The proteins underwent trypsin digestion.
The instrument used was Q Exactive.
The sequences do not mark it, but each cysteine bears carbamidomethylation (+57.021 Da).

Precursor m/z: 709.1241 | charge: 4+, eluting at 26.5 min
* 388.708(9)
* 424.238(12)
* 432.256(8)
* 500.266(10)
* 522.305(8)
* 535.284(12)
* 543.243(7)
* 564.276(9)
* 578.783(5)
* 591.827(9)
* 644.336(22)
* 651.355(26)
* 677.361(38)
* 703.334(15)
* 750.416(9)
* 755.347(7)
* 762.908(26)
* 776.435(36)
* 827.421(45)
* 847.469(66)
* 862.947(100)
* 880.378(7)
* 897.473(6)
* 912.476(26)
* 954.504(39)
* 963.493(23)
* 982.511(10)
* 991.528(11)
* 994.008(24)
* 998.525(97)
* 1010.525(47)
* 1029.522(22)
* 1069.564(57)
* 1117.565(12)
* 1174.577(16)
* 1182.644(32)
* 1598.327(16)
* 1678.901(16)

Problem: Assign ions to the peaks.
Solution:
* 432.256 = y3 +KER
* 644.336 = y5 +PD
* 998.525 = y8 +PEK
* 1069.564 = y9 +A
* 535.284 = y9^2
* 1182.644 = y10 +L
* 591.827 = y10^2
* 762.908 = y13^2 +DNL
* 827.421 = y14^2 +E
* 862.947 = y15^2 +A
* 912.476 = y16^2 +V
* 994.008 = y17^2 +Y
* 1029.522 = y18^2 +A
* 564.276 = b5
* 677.361 = b6 +L
* 776.435 = b7 +V
* 847.469 = b8 +A
* 424.238 = b8^2
* 1010.525 = b9 +Y

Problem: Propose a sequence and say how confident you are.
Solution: THPDLLVAYVAEDNLLAPEKPDKER
Confidence in the match: 99%
Other candidates: none

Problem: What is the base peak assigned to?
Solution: The signal at m/z 862.947 corresponds to y15^2, namely the last 15 residues (AEDNLLAPEKPDKER), charge 2+.

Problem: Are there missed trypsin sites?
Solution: 1 missed: after K23.

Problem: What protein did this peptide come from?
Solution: Clp protease adapter protein ClpF, chloroplastic (CLPF, Q67Y99), residues 262 to 286; the same sequence is also encoded elsewhere (other genes: 1).